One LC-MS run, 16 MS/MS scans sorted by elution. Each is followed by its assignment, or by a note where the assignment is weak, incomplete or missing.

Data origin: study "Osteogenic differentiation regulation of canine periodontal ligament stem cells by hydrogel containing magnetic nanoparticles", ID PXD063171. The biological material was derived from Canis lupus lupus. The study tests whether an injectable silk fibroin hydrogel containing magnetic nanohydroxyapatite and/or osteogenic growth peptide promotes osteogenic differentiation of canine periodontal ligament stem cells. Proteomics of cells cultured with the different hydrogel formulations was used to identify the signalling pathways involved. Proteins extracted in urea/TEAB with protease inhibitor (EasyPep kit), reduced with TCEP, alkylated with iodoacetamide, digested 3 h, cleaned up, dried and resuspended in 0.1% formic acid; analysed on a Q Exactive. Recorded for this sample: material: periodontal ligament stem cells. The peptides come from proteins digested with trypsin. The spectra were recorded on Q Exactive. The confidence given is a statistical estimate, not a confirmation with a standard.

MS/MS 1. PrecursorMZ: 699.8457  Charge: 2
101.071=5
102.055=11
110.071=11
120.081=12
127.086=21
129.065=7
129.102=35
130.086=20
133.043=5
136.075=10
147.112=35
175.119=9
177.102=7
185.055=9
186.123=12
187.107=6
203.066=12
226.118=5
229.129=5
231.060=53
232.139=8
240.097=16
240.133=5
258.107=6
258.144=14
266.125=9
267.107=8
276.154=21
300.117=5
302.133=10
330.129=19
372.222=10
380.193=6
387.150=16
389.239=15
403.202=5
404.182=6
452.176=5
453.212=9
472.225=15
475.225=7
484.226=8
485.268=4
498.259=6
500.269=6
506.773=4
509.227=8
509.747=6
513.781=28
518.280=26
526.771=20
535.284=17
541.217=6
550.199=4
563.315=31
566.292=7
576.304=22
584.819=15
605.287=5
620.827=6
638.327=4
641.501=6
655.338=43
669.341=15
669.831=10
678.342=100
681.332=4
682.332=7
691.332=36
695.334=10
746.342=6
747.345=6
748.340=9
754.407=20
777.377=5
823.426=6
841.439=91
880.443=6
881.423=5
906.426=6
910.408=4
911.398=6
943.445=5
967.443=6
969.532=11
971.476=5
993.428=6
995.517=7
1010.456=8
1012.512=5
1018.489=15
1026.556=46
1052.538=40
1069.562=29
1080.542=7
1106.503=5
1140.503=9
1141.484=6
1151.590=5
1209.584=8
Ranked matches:
* DDVGK[Carbamyl]SVHELEK, probability 0.90
Explained peaks: imm. E 102.055; imm. H 110.071; y1-H2O 129.102; y1-NH3 130.086; y1 147.112; int. SV 187.107; a2 203.066; int. GK[Carbamyl] 229.129; b2 231.060; y2-H2O 258.144; int. HE 267.107; y2 276.154; a3 302.133; b3 330.129; int. HEL 380.193; b4 387.150; y3 389.239; y8-NH3^2 498.259; y4-H2O 500.269; y8^2 506.773; y4 518.280; y9-NH3^2 526.771; y9^2 535.284; y10-NH3^2 576.304; y10^2 584.819; y5 655.338; prec-NH3^2 691.332; y6 754.407; y7-H2O 823.426; y7 841.439; b9-NH3 993.428; y8-NH3 995.517; b9 1010.456; y9-NH3 1052.538; y9 1069.562; b10-NH3 1106.503

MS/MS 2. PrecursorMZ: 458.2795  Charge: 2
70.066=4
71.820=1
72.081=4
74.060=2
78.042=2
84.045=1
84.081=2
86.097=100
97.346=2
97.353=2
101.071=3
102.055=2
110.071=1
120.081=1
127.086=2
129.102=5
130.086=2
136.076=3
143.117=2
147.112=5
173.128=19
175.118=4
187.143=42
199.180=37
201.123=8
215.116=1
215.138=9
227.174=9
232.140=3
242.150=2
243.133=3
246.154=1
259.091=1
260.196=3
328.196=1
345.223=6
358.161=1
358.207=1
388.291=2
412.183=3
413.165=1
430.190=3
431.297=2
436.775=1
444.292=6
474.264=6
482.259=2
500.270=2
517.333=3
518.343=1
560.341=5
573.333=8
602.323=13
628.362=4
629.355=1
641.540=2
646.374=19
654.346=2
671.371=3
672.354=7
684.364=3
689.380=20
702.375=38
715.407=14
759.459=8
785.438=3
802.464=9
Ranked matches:
* LLEEK[Carbamyl]LK, probability 0.90
Explained peaks: imm. E-H2O 84.045; imm. K-NH3 84.081; imm. L/I 86.097; imm. E 102.055; y1-H2O 129.102; y1-NH3 130.086; y1 147.112; a2 199.180; int. LE-CO 215.138; b2 227.174; int. LE 243.133; int. EE 259.091; y2 260.196; int. EEK[Carbamyl]-H2O 412.183; int. EEK[Carbamyl] 430.190; y3 431.297; y4 560.341; y5-H2O 671.371; y5-NH3 672.354; y5 689.380; y6-NH3 785.438; y6 802.464

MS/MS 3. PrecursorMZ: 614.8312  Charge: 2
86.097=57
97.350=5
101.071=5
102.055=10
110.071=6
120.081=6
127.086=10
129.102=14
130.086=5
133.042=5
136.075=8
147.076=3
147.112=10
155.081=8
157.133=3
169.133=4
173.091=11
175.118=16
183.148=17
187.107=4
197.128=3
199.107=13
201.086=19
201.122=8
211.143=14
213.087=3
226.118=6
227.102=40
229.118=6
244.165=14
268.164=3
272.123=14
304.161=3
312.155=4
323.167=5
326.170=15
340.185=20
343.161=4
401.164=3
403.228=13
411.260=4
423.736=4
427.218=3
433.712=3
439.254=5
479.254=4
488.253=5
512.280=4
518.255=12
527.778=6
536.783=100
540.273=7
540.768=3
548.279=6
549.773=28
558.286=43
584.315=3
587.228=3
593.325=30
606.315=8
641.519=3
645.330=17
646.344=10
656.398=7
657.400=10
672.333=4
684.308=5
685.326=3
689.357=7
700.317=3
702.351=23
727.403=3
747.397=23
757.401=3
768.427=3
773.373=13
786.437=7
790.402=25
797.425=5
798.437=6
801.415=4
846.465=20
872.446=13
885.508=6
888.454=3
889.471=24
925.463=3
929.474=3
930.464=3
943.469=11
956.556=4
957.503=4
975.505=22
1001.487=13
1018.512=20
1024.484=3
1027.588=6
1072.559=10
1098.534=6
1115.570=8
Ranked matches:
* LPEVTK[Carbamyl]DVER, probability 0.90
Explained peaks: imm. L/I 86.097; imm. E 102.055; y1 175.118; a2 183.148; b2 211.143; y2 304.161; int. PEV 326.170; b3 340.185; y3 403.228; a4 411.260; int. PEVT 427.218; b4 439.254; y4 518.255; b9^2 527.778; y9-NH3^2 549.773; y9^2 558.286; prec-NH3^2 606.315; y5-NH3 672.333; y5 689.357; y6-NH3 773.373; y6 790.402; y7-NH3 872.446; y7 889.471; y8-NH3 1001.487; y8 1018.512; y9-NH3 1098.534; y9 1115.570

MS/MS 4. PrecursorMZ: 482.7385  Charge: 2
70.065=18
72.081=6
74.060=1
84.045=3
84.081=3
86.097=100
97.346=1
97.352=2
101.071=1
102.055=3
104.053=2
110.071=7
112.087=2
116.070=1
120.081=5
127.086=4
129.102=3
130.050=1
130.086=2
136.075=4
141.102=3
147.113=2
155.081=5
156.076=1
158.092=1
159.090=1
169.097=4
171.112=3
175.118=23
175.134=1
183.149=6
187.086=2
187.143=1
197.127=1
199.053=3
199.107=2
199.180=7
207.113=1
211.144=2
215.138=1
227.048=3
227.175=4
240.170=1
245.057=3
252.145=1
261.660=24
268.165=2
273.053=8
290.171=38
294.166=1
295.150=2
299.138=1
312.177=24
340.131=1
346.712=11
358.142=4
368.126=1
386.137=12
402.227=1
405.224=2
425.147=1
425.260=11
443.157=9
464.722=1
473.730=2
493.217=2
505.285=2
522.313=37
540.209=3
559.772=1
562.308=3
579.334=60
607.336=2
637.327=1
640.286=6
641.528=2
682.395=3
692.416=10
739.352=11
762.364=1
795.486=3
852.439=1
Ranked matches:
* C[Pyro-carbamidomethyl]ELGPLHR, probability 0.75
* anything else, probability 0.25
Explained peaks: imm. P 70.065; imm. E-H2O 84.045; imm. L/I 86.097; imm. E 102.055; imm. H 110.071; imm. R-NH3 112.087; int. GP-CO 127.086; int. GP 155.081; y1-NH3 158.092; int. LG 171.112; y1 175.118; int. PL-CO 183.149; int. PL 211.144; a2 245.057; y4^2 261.660; int. LGP 268.165; b2 273.053; y5^2 290.171; y2-H2O 294.166; y2-NH3 295.150; y2 312.177; y6^2 346.712; a3 358.142; b3-H2O 368.126; b3 386.137; y7-H2O^2 402.227; int. GPLH 405.224; b4-H2O 425.147; y3 425.260; b4 443.157; prec-H2O^2 473.730; y4-NH3 505.285; y4 522.313; b5 540.209; y5-NH3 562.308; y5 579.334; y6 692.416

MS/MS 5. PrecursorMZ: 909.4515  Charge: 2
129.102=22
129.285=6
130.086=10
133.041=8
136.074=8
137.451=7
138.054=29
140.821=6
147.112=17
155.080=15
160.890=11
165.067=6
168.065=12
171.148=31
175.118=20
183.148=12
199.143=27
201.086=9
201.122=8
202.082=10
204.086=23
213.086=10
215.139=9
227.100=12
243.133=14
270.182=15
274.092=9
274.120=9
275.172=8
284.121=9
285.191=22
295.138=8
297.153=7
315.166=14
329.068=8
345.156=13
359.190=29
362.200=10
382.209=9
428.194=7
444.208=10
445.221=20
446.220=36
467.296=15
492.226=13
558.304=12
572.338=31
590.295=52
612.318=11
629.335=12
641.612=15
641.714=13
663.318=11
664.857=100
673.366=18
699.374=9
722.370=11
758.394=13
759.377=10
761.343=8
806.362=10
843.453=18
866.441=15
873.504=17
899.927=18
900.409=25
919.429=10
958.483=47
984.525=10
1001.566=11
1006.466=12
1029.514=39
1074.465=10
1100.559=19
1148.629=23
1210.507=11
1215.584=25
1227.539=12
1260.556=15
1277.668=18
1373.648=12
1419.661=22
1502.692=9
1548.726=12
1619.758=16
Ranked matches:
* VVAEGFDAAN[Deamidated]GINISPDK, probability 0.98
Explained peaks: y1-H2O 129.102; y1-NH3 130.086; y1 147.112; a2 171.148; b2 199.143; b3 270.182; int. NIS-H2O 297.153; int. NIS 315.166; y3 359.190; y4 446.220; y8 843.453; y9 958.483; y10 1029.514; y11 1100.559; y12 1215.584; y14 1419.661; y15 1548.726; y16 1619.758

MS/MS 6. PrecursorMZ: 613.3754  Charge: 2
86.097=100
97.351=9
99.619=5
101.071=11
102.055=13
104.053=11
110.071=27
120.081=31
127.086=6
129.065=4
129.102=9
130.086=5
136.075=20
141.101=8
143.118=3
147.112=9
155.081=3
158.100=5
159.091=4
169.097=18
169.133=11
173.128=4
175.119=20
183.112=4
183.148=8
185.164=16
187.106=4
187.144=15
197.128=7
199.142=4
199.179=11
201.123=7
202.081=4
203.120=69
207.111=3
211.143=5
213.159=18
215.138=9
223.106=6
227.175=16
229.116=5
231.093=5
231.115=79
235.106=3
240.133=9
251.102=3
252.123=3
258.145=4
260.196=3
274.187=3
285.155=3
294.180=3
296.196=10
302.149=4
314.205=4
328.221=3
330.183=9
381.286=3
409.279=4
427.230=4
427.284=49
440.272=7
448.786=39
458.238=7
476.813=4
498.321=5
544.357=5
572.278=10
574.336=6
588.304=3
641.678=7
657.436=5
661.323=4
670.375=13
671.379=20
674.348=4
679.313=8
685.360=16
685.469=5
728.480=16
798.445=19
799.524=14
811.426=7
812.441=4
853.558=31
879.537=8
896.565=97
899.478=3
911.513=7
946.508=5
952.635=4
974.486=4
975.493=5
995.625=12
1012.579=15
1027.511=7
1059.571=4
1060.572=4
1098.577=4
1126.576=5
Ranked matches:
* MVVPAALK[Carbamyl]VVR, probability 0.85
* anything else, probability 0.15
Explained peaks: imm. L/I 86.097; imm. M 104.053; int. PA-CO 141.101; int. PA 169.097; int. VP-CO 169.133; y1 175.119; int. VP 197.128; int. VV 199.142; a2 203.120; b2 231.115; int. PAA 240.133; y2 274.187; int. VVP 296.196; b3 330.183; b4 427.230; y8-NH3^2 440.272; y8^2 448.786; y9^2 498.321; y4 544.357; y5 657.436; y6 728.480; y7 799.524; y8-NH3 879.537; y8 896.565; y9 995.625

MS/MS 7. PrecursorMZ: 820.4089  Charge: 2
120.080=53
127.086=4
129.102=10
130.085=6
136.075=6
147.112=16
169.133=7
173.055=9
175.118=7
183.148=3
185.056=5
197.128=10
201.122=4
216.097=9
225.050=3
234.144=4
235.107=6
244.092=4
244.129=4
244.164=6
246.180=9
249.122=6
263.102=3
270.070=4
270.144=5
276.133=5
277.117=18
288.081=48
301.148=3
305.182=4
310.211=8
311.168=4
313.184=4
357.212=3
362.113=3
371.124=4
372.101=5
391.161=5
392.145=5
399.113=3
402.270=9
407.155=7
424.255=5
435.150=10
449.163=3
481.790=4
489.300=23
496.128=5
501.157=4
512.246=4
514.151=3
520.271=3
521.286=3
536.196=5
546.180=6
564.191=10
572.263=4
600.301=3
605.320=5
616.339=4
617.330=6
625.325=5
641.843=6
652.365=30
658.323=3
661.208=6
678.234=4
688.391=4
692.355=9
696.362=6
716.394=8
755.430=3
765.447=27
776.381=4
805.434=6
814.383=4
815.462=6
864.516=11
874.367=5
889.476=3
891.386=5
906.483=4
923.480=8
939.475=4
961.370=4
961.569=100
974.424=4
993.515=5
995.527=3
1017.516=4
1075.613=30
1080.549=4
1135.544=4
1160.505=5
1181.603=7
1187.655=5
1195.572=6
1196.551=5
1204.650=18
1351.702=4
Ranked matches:
* DGDFENPVLYSGVVK picked at isotope +1, probability 0.99
Explained peaks: imm. F 120.080; y1-H2O 129.102; y1-NH3 130.085; imm. Y 136.075; y1 147.112; int. PV-CO 169.133; b2 173.055; int. PV 197.128; int. EN-CO 216.097; int. DF-CO 235.107; int. EN 244.092; int. SGV 244.129; y2 246.180; int. FE-CO 249.122; int. DF 263.102; b3-H2O 270.070; int. FE 277.117; b3 288.081; int. PVL 310.211; int. NPV 311.168; int. FEN 391.161; int. DFE 392.145; y4 402.270; a4 407.155; int. NPVL 424.255; b4 435.150; int. GDFE 449.163; y5 489.300; a5 536.196; b5-H2O 546.180; b5 564.191; int. PVLYSG 617.330; y6 652.365; b6-NH3 661.208; b6 678.234; y7 765.447; y8 864.516; y9 961.569; y10 1075.613; y11 1204.650

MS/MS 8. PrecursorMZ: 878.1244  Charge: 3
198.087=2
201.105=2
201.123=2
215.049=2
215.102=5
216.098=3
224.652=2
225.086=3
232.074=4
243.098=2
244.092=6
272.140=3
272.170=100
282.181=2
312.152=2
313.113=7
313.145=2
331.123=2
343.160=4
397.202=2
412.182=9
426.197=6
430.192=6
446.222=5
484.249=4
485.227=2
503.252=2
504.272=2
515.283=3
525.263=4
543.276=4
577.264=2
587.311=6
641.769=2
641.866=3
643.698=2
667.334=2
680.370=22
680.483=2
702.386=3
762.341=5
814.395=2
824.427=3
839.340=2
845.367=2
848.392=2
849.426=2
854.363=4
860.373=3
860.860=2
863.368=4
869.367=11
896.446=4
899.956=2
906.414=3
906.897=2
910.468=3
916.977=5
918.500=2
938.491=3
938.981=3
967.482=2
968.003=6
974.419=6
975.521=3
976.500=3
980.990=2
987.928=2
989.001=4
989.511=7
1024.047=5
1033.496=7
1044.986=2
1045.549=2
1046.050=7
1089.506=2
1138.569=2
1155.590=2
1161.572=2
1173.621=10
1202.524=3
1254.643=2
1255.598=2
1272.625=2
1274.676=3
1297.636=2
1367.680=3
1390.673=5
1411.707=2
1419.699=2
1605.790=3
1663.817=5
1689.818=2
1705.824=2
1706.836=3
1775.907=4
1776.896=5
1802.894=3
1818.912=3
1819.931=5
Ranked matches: none found

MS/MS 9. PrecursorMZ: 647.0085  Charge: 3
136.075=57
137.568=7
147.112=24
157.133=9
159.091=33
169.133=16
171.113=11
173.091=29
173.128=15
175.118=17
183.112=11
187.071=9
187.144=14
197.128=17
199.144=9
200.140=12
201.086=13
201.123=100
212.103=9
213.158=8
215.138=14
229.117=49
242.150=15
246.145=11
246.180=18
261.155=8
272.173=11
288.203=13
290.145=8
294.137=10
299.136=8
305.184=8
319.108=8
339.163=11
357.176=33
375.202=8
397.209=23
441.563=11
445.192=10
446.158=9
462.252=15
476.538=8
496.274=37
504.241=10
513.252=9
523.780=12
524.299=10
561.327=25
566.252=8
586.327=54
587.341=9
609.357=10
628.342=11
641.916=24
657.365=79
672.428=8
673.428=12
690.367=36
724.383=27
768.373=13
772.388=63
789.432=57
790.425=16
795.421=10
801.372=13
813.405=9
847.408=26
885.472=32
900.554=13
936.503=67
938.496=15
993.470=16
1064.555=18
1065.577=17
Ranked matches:
* [Delta:H(2)C(2)]-SSPVVIDASTAIDAPSNLR, probability 0.85
* anything else, probability 0.15
Explained peaks: a2 173.091; y1 175.118; b2 201.086; y2 288.203; int. PSN 299.136; b4 397.209; b5 496.274; y5 586.327; b6 609.357; y6 657.365; b7 724.383; y7 772.388; b8 795.421; y8 885.472; y9-H2O 938.496

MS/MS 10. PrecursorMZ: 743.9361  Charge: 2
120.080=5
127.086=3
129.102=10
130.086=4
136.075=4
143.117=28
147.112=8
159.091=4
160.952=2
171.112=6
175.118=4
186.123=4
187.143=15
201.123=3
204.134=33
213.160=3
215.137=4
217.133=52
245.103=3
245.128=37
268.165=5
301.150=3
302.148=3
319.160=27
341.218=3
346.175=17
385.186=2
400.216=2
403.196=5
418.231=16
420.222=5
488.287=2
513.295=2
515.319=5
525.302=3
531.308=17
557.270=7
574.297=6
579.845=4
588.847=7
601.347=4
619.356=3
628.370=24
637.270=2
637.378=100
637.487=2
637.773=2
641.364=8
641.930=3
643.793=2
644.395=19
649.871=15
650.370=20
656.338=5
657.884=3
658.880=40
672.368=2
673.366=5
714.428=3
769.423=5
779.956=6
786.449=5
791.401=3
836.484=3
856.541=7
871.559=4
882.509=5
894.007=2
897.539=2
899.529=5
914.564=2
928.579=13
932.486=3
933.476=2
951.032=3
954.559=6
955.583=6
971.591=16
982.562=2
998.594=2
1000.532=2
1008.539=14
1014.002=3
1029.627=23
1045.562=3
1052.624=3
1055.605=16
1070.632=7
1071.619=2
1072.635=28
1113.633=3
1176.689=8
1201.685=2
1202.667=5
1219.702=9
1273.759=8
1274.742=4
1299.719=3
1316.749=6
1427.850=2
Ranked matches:
* GIPFTGK[Carbamyl]VLLVDGK, probability 0.90
Explained peaks: imm. F 120.080; y1-H2O 129.102; y1-NH3 130.086; a2 143.117; y1 147.112; b2 171.112; y2-H2O 186.123; y2 204.134; b3 268.165; y3-H2O 301.150; y3 319.160; int. PFT 346.175; y4-H2O 400.216; int. PFTG 403.196; y4 418.231; y5 531.308; int. PFTGK[Carbamyl] 574.297; y11-H2O^2 601.347; y6 644.395; y12-H2O^2 649.871; y12-NH3^2 650.370; y12^2 658.880; int. PFTGK[Carbamyl]V 673.366; y8-NH3 897.539; y8 914.564; y9-NH3 954.559; y9 971.591; y10-NH3 1055.605; y10 1072.635; y11-H2O 1201.685; y11-NH3 1202.667; y11 1219.702; y12-NH3 1299.719; y12 1316.749

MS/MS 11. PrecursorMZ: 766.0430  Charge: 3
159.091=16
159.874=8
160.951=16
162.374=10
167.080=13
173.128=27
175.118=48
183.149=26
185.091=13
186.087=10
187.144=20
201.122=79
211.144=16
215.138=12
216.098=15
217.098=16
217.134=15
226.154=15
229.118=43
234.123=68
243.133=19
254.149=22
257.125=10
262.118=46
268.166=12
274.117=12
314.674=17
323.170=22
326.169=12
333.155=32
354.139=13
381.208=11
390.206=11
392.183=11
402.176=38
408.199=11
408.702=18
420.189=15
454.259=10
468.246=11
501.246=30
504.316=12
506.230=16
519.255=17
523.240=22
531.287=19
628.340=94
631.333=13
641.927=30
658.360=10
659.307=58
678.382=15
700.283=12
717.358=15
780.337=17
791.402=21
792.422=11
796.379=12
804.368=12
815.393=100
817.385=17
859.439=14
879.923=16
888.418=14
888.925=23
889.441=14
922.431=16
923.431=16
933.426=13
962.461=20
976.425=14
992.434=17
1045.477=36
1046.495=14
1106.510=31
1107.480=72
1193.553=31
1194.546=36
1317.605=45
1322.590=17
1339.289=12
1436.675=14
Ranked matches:
* NFASVPGVSLESGSFPSYSAYK picked at isotope +2, probability 0.99
Explained peaks: a2 234.123; int. VPG 254.149; b2 262.118; b3 333.155; y3 381.208; b4-H2O 402.176; y7^2 408.199; y7^2+i 408.702; b4 420.189; y4 468.246; b5-H2O 501.246; b5 519.255; y7 815.393; b9 859.439; y17-NH3^2 879.923; y17^2 888.418; y17^2+i 888.925; y8 962.461; y10 1106.510; y11 1193.553; y11+i 1194.546; y12 1322.590

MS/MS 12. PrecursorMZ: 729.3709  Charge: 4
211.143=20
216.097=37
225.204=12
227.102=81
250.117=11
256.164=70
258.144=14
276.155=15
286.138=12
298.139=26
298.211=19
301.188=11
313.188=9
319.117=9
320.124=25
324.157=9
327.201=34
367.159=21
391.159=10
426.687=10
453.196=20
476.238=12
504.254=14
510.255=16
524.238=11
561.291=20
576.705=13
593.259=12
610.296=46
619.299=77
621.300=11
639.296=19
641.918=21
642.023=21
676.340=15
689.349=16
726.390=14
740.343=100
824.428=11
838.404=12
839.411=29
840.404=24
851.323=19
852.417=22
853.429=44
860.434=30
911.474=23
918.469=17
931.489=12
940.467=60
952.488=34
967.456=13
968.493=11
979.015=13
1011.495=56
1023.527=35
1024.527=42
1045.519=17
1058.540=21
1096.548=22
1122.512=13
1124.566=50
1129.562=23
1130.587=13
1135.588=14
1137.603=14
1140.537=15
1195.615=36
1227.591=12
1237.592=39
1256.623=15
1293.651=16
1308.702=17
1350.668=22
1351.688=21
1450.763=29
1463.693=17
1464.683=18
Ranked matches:
* AALAGGTTMIIDHVVPEPEASLTEAYEK picked at isotope +1, probability 0.99
Explained peaks: int. GGT 216.097; b3 256.164; y2-H2O 258.144; y2 276.155; int. PEA 298.139; int. ALAG 313.188; int. PEP 324.157; b4 327.201; int. PEPE 453.196; y4 510.255; y11-H2O^2 610.296; y11^2 619.299; y5 639.296; y18^3 676.340; y6 740.343; y7 853.429; y8 940.467; y9 1011.495; y10 1140.537; y11 1237.592; y23-H2O^2 1256.623; b14 1351.688; b15 1450.763; y13 1463.693

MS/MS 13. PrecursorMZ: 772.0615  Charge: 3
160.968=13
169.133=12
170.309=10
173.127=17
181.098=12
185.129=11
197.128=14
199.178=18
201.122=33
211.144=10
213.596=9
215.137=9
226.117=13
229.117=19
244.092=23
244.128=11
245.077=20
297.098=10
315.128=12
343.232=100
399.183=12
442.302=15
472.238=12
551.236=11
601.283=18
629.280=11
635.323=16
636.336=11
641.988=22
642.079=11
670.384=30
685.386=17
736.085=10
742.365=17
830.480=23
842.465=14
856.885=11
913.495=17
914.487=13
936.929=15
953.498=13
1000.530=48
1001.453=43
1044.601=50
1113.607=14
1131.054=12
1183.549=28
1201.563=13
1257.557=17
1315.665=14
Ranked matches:
* DKLDGN[Deamidated]ELDLSLSDLNEVPVK, probability 0.80
* anything else, probability 0.20
Explained peaks: b2-H2O 226.117; b2 244.128; y3 343.232; y4 442.302; b4 472.238; b11^2 601.283; y6 685.386; y8 913.495; b17^2 936.929; y9 1000.530; b9 1001.453; y10 1113.607; b11-H2O 1183.549; b11 1201.563

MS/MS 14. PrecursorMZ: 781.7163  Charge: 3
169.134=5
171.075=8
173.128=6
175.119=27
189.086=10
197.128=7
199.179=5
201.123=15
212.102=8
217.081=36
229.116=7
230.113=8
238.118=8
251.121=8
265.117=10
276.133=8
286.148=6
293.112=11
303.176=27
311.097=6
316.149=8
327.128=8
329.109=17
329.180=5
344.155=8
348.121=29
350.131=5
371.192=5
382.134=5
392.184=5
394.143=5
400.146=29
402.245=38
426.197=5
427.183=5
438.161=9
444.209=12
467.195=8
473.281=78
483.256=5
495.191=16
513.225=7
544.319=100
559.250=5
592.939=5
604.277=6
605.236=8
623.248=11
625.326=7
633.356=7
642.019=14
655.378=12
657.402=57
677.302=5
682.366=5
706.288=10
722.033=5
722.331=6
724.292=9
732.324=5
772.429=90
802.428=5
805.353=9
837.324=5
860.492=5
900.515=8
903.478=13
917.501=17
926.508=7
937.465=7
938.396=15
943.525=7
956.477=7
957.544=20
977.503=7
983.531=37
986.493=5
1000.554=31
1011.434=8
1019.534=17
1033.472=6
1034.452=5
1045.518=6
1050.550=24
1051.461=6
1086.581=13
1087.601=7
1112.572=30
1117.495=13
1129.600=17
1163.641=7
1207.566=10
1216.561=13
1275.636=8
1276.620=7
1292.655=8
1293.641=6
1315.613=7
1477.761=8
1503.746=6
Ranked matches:
* TDMFQTVDLYEGK[Carbamyl]DLAAVQR, probability 0.90
Explained peaks: int. TV-CO 173.128; y1 175.119; a2 189.086; int. TV 201.123; int. QT-H2O 212.102; b2 217.081; int. DL 229.116; int. QT 230.113; int. YE-CO 265.117; int. FQ 276.133; y2-NH3 286.148; int. YE 293.112; y2 303.176; int. TVD 316.149; int. QTV 329.180; int. GK[Carbamyl]D 344.155; b3 348.121; int. YEG 350.131; int. DLAA 371.192; int. DMF 394.143; y3 402.245; int. QTVD 444.209; a4 467.195; y4 473.281; b4 495.191; y5 544.319; b5-H2O 605.236; b5 623.248; y6 657.402; b6-H2O 706.288; b6 724.292; y7 772.429; b7-H2O 805.353; y8-NH3 926.508; b8 938.396; y8 943.525; y9-NH3 983.531; y9 1000.554; b9-H2O 1033.472; b9-NH3 1034.452; y10-NH3 1112.572; y10 1129.600; y11-NH3 1275.636; y11 1292.655; y13-NH3 1503.746

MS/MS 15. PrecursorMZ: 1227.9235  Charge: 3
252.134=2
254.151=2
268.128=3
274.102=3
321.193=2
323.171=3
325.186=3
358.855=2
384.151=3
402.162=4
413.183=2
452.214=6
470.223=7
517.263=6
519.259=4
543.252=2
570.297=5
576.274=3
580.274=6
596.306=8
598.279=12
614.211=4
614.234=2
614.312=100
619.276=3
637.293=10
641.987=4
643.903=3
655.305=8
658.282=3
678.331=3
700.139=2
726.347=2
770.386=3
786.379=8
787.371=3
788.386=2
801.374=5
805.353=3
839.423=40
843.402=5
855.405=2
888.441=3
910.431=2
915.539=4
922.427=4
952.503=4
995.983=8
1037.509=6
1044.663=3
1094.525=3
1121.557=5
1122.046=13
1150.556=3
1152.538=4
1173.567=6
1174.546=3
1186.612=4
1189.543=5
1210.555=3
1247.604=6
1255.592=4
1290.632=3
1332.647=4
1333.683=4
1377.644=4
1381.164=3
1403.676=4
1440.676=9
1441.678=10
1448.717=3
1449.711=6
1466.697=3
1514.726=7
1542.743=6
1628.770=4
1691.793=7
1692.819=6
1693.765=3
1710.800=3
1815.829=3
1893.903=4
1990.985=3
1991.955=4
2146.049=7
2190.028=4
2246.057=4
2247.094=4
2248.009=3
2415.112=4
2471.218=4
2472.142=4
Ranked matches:
* TGDAGPVGP[Oxidation]PGPP[Oxidation]GPPGPPGPPSGGFDFSFLPQPP[Oxidation]QEK, probability 0.15
* TGDAGPVGPP[Oxidation]GPPGP[Oxidation]PGPPGPPSGGFDFSFLPQPP[Oxidation]QEK, probability 0.10
* TGDAGPVGP[Oxidation]PGPPGPP[Oxidation]GPPGPPSGGFDFSFLPQPP[Oxidation]QEK, probability 0.10
* anything else, probability 0.65
Explained peaks (first sequence): int. PGP 252.134; int. GPV 254.151; int. GP[Oxidation]P 268.128; b3 274.102; int. PQP 323.171; int. AGPV 325.186; b5-H2O 384.151; b5 402.162; y4 517.263; int. PGPP[Oxidation]GP 519.259; b7-H2O 580.274; y5-H2O 596.306; b7 598.279; y5 614.312; b8-H2O 637.293; b8 655.305; y7 839.423; y15^2 855.405; b11 922.427; y8 952.503; y18^2 995.983; y21^2 1121.557; y10 1186.612; b14 1189.543; y11 1333.683; b17 1440.676; b17+i 1441.678; y12 1448.717; y31^2 1542.743; b20 1691.793; y15-NH3 1692.819; y17 1893.903; y18 1990.985

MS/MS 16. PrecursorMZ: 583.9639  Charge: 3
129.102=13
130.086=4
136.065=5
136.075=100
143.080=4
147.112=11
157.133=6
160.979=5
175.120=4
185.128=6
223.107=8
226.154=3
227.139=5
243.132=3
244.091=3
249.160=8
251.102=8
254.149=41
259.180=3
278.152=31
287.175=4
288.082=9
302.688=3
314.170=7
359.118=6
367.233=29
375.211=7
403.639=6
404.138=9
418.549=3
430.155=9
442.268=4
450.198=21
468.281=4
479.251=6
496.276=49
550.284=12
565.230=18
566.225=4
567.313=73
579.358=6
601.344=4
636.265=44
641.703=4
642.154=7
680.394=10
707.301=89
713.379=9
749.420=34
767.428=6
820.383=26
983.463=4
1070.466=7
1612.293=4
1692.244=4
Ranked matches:
* [Delta:H(2)C(2)]-LNLEAISYLAADGDMK, probability 0.90
Explained peaks: y1-H2O 129.102; y1-NH3 130.086; imm. Y 136.075; int. AA 143.080; y1 147.112; int. AI-CO 157.133; int. AI 185.128; int. SY-CO 223.107; a2 226.154; int. LE 243.132; int. ADG 244.091; int. SY 251.102; b2 254.149; y2 278.152; int. DGD 288.082; int. LEA 314.170; int. ADGD 359.118; b3 367.233; y4 450.198; a4 468.281; b4-NH3 479.251; b4 496.276; b5-NH3 550.284; y5 565.230; b5 567.313; y6 636.265; b6 680.394; y7 707.301; b7-H2O 749.420; b7 767.428; y8 820.383